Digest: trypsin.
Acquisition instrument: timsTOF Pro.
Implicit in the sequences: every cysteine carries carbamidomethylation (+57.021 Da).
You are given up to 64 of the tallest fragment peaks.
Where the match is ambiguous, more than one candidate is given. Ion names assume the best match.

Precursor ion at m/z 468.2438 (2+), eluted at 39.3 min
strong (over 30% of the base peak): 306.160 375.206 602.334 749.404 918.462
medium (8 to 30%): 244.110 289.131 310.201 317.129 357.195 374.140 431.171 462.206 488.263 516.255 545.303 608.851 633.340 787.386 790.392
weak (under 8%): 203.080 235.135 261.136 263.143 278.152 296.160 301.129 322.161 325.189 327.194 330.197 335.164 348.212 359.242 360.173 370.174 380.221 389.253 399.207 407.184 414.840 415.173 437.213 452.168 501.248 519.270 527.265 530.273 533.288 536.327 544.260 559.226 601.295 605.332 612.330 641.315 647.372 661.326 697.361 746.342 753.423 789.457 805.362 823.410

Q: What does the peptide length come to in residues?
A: 8 amino acid residues.

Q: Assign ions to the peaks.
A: 278.152 [y2], 375.206 [y3], 545.303 [y5], 602.334 [y6], 749.404 [y7], 357.195 [y3-H2O], 306.160 [a2], 325.189 [int. GGIP], 399.207 [int. GIPM]

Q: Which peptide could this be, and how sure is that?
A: WFGGIPMK (0.99)